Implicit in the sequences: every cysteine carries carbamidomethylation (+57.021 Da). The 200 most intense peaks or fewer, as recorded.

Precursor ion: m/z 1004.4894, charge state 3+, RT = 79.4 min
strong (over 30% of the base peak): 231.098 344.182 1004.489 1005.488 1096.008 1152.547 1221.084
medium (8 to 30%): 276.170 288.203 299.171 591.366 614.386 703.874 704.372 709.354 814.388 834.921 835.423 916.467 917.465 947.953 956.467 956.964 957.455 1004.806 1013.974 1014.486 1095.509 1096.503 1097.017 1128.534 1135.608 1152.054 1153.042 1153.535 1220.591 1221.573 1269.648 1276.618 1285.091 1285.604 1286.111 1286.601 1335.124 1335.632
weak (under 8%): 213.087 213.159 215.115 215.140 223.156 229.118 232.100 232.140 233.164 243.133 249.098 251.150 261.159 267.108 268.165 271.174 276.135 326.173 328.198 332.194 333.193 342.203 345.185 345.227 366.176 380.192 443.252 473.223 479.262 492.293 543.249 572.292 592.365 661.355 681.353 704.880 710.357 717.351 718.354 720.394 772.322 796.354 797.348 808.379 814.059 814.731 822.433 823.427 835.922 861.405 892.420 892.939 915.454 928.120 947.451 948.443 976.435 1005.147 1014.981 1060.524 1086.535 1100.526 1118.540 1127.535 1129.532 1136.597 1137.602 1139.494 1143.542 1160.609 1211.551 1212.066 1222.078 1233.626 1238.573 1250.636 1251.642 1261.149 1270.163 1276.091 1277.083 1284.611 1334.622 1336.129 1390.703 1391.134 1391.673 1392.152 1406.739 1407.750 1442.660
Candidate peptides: {"TELVEHLYDQDFDRDSNTIEVFIGR": "99%"}
PTMs: none; Formula: C132H199N35O46; Precursor error: +5.2 ppm; Bonds covered: 18 of 24; Precursor neutral mass: 3010.446 Da; Order not shown by the fragments: T1-E2, F12-D13, S16-I19, G24-R25
Peaks accounted for:
m/z 213.087: b2-H2O
m/z 213.159: int LV
m/z 215.115: y2-NH3
m/z 215.140: int TI
m/z 223.156: int HL-CO
m/z 229.118: int VE
m/z 231.098: b2
m/z 232.100: b2 13C
m/z 232.140: y2
m/z 233.164: int FI-CO
m/z 243.133: int EL
m/z 249.098: int EH-H2O
m/z 251.150: int HL
m/z 261.159: int FI
m/z 267.108: int EH
m/z 326.173: b3-H2O
m/z 328.198: y3-NH3
m/z 342.203: int ELV
m/z 344.182: b3
m/z 345.185: b3 13C
m/z 345.227: y3
m/z 366.176: int VEH
m/z 380.192: int EHL
m/z 443.252: b4
m/z 479.262: int LVEH
m/z 492.293: y4
m/z 572.292: b5
m/z 591.366: y5
m/z 592.365: y5 13C
m/z 681.353: a6
m/z 703.874: y12++
m/z 704.372: y12++ 13C
m/z 704.880: y12++ 13C2
m/z 709.354: b6
m/z 710.357: b6 13C
m/z 720.394: y6
m/z 822.433: b7
m/z 834.921: y14++
m/z 835.423: y14++ 13C
m/z 835.922: y14++ 13C2
m/z 892.420: y15++
m/z 947.451: y16-H2O++
m/z 947.953: y16-NH3++
m/z 956.467: y16++
m/z 956.964: y16++ 13C
m/z 1004.489: parent+++
m/z 1013.974: y17++
m/z 1095.509: y18++
m/z 1096.008: y18++ 13C
m/z 1096.503: y18++ 13C2
m/z 1100.526: b9
m/z 1135.608: y10
m/z 1143.542: y19-NH3++
m/z 1152.054: y19++
m/z 1152.547: y19++ 13C
m/z 1153.042: y19++ 13C2
m/z 1153.535: y19++ 13C3
m/z 1211.551: b10-NH3
m/z 1220.591: y20++
m/z 1221.084: y20++ 13C
m/z 1233.626: y11-NH3
m/z 1250.636: y11
m/z 1251.642: y11 13C
m/z 1276.091: y21-H2O++
m/z 1285.091: y21++
m/z 1334.622: y22++
m/z 1335.124: y22++ 13C
m/z 1335.632: y22++ 13C2
m/z 1336.129: y22++ 13C3
m/z 1406.739: y12
m/z 1407.750: y12 13C

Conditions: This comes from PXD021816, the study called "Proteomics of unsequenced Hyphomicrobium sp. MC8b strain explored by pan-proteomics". Sample from Hyphomicrobium sp. MC8b. Conditions of this sample: strain: MC8b; material: cells; medium: mineral minimal medium; time: exponential phase; genome: PRJEB40967. Proteolysis was carried out with trypsin. Mass spectrometer used: Q Exactive HF.